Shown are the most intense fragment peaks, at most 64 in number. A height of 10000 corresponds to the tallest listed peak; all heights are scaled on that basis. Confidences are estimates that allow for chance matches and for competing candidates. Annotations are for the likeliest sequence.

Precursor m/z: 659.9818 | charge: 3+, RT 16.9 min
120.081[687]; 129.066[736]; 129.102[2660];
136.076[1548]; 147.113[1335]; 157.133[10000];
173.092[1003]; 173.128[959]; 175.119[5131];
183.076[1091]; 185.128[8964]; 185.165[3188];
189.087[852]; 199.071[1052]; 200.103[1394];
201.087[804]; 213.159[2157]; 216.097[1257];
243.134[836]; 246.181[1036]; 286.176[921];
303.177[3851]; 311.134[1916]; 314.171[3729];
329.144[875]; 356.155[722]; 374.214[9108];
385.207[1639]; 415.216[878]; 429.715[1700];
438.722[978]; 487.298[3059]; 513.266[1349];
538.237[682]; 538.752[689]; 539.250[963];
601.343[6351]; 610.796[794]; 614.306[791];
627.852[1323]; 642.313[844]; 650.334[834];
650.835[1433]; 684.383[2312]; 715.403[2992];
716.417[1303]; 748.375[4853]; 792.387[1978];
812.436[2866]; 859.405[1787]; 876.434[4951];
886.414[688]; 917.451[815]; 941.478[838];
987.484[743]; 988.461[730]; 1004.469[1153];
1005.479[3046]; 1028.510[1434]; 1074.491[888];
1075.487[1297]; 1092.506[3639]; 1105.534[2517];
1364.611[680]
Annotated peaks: y1 +R at 175.119, y2 +Q at 303.177, y3 +A at 374.214, y4 +L at 487.298, y5 +N at 601.343, y6 +M(ox) at 748.375, y7 +Q at 876.434, y7²⁺ at 438.722, y8 +E at 1005.479, y9 +S at 1092.506, y12 +GSQ at 1364.611, b2 +AL at 185.128, b3 +E at 314.171, b4 +A at 385.207, b5 +Q at 513.266, y7-CH4SO at 812.436, y7-NH3 at 859.405, y8-CH4SO at 941.478, y9-CH4SO at 1028.510, y9-H2O at 1074.491, y9-NH3 at 1075.487, a2 at 157.133, a3 at 286.176, int. EA-CO at 173.092, int. EA-H2O at 183.076, int. AQ at 200.103, int. EA at 201.087, int. SQ at 216.097, int. LE at 243.134, int. EAQ-H2O at 311.134, int. EAQ at 329.144
Proposed sequence: ALEAQTGSQSEQM(ox)NLAQR
Confidence: 0.99
PTMs: oxidation on M13 | Chemical formula: C78H132N26O32S | Calculated mass: 1976.9222 Da | Error: +0.7 ppm | Intensity explained: 68% | Precursor neutral mass: 1976.924 Da

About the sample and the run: Proteins were subjected to digestion with trypsin. For these spectra the fragmentation method was HCD.